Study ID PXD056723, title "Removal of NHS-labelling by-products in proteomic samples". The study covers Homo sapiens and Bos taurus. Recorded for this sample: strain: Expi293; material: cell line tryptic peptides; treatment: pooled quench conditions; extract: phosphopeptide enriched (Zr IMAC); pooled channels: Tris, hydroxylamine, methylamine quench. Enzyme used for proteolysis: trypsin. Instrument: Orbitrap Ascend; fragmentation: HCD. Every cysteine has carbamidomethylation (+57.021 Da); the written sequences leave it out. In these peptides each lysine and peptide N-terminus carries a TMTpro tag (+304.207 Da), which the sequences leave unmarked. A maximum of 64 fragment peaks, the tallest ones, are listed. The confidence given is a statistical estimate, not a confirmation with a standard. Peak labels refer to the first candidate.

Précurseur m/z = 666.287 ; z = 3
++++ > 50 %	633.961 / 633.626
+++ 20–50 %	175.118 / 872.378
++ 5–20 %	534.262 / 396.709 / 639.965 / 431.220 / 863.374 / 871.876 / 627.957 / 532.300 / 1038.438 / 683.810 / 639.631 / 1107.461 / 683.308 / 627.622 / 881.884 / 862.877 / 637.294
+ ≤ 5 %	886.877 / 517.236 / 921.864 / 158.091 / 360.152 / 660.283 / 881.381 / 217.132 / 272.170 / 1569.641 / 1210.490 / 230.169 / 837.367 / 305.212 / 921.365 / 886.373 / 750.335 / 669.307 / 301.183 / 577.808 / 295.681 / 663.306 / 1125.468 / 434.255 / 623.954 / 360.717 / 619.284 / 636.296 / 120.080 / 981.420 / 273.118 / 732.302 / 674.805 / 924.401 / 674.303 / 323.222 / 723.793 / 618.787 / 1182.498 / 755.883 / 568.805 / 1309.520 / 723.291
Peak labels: 175.12 is y1 +R, 534.26 is y4 +PFD, 663.31 is y5 +E, 750.34 is y6 +S, 837.37 is y7 +S, 924.40 is y8 +S, 981.42 is y9 +G, 1038.44 is y10 +G, 434.26 is b1 +E, 295.68 is b2^2+ +R, 396.71 is b4^2+ +SD, 732.30 is b11^2+, 158.09 is y1-NH3, 273.12 is y2-NH3, 517.24 is y4-NH3, 1107.46 is y11-H3PO4, 1309.52 is y13-H3PO4, 431.22 is b5-H3PO4^2+, 618.79 is b10-H3PO4^2+, 683.31 is b11-H3PO4^2+, 723.29 is b11-H2O^2+, 862.88 is b14-H3PO4^2+, 633.63 is parent-H3PO4^3+, 660.28 is parent-H2O^3+, 360.15 is int PFD, 120.08 is immonium F, 305.21 is cleaved tag, 619.28 is b10-H3PO4^2+ iso1, 633.96 is parent-H3PO4^3+ iso1, 683.81 is b11-H3PO4^2+ iso1, 723.79 is b11-H2O^2+ iso1, 863.37 is b14-H3PO4^2+ iso1
Peptide candidates:
#1 ERSDS[Phospho]GGSSSEPFDR (confidence 85%)
#2 ERS[Phospho]DSGGSSSEPFDR (confidence 10%)
The peaks do not settle the modification site.
Molecular formula: C71[13C]7H123N22[15N]2O35P
Calculated monoisotopic mass: 1995.8496 Da
Backbone bonds with an ion: 11 of 14
Organism: Homo sapiens